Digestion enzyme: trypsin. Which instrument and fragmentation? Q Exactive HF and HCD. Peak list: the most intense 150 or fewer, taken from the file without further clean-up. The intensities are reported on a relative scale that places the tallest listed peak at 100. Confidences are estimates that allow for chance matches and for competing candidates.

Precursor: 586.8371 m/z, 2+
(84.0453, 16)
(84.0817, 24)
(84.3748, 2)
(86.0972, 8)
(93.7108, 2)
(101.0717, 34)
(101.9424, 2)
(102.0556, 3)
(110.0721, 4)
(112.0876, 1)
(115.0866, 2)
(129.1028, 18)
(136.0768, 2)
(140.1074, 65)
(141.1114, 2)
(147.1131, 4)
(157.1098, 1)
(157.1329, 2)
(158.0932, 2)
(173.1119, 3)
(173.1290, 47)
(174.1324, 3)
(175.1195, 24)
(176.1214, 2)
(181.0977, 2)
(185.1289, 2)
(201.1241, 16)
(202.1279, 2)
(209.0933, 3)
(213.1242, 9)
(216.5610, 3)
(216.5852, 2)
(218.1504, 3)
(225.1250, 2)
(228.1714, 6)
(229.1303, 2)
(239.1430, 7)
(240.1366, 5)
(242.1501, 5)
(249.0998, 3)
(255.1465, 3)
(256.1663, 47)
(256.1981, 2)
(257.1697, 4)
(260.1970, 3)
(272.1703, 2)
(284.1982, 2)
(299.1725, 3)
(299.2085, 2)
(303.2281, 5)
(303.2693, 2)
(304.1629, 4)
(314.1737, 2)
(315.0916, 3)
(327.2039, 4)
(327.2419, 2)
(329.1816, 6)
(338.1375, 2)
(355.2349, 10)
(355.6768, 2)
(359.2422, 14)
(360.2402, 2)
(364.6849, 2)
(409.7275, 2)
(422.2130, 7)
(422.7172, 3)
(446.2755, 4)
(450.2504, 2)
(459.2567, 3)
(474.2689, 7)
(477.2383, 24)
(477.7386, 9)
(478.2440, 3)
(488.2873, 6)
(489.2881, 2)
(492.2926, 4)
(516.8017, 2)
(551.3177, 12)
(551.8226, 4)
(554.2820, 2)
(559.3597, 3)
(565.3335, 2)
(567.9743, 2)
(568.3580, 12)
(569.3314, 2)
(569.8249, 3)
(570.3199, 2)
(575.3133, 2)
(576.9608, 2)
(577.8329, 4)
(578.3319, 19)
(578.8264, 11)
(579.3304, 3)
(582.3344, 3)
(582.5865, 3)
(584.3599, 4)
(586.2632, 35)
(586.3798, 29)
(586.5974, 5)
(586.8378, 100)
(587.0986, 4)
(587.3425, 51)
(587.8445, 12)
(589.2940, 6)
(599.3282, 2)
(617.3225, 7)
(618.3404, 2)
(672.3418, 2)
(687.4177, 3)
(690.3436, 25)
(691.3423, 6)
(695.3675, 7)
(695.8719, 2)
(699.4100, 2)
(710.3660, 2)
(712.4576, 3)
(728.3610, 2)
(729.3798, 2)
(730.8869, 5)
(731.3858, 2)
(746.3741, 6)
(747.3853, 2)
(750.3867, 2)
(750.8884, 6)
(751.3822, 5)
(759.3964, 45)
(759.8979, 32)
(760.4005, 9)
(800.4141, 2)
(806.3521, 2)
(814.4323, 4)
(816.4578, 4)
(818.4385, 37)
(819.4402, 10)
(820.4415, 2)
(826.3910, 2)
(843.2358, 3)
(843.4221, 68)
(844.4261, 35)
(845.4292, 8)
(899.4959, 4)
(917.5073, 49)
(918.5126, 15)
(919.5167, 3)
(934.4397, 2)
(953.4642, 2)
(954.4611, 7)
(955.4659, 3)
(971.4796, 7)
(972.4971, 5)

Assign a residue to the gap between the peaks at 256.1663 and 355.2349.
The gap is 99.0686, which matches valine (V), residue mass 99.0684.

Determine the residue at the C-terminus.
Arginine, symbol R.

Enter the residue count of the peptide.
Number of residues: 10.

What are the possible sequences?
AK[Propionyl]VKTDDIAR
Assignment confidence: very likely, 90%
Other contenders: none found

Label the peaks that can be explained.
* 84.0817 = K-NH3 immonium
* 86.0972 = L/I immonium
* 112.0876 = R-NH3 immonium
* 157.1098 = y(1)-H2O
* 158.0932 = y(1)-NH3
* 175.1195 = y(1)
* 176.1214 = y(1) iso1
* 228.1714 = a(2)
* 229.1303 = y(2)-NH3
* 239.1430 = b(2)-NH3
* 256.1663 = b(2)
* 257.1697 = b(2) iso1
* 327.2419 = a(3)
* 355.2349 = b(3)
* 359.2422 = y(3)
* 409.7275 = y(7)^2
* 450.2504 = y(8)-H2O^2
* 459.2567 = y(8)^2
* 474.2689 = y(4)
* 551.3177 = y(9)^2
* 551.8226 = y(9)^2 iso1
* 577.8329 = prec-H2O^2
* 586.8378 = prec^2
* 587.3425 = prec^2 iso1
* 587.8445 = prec^2 iso2
* 589.2940 = y(5)
* 690.3436 = y(6)
* 691.3423 = y(6) iso1
* 699.4100 = b(6)
* 814.4323 = b(7)
* 818.4385 = y(7)
* 819.4402 = y(7) iso1
* 820.4415 = y(7) iso2
* 899.4959 = y(8)-H2O
* 917.5073 = y(8)
* 918.5126 = y(8) iso1
* 919.5167 = y(8) iso2

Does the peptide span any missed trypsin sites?
1, after K4.

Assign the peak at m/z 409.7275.
You are looking at y(7)^2 at m/z 409.7275, which corresponds to the last 7 residues (KTDDIAR), charge 2+.